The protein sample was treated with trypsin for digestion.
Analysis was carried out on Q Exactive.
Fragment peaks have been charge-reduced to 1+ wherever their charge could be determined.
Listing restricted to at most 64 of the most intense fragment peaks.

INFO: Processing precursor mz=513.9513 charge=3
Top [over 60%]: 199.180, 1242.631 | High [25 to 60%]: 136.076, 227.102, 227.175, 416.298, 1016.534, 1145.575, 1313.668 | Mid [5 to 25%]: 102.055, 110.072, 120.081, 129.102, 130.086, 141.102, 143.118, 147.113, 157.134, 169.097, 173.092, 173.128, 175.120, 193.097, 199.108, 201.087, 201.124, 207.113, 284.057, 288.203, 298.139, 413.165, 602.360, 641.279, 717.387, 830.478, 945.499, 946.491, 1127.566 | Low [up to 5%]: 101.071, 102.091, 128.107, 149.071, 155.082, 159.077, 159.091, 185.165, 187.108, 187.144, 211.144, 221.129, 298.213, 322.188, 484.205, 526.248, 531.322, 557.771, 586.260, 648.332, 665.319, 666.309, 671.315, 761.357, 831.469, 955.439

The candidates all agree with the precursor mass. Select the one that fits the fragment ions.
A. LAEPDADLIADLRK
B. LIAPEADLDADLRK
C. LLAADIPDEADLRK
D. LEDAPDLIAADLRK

Answer: B, LIAPEADLDADLRK. Counting the matched b and y ions gives 5 for A, 13 for B, 8 for C and 6 for D.

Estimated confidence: very strong
Interpreted peaks: imm(E) at 102.055, y1-H2O at 129.102, y1-NH3 at 130.086, internal AP-CO at 141.102, y1 at 147.113, internal AP at 169.097, internal EA-CO at 173.092, internal PE-CO at 199.108, a2 at 199.180, internal EA at 201.087, internal PE at 227.102, b2 at 227.175, internal APE at 298.139, b3 at 298.213, internal PEAD at 413.165, y3 at 416.298, internal PEADL at 526.248, y4 at 531.322, y5 at 602.360, internal PEADLD at 641.279, y12-H2O 2+ at 648.332, y6 at 717.387, y7 at 830.478, y8 at 945.499, y9 at 1016.534, y10-H2O at 1127.566, y10 at 1145.575, y11 at 1242.631, y12 at 1313.668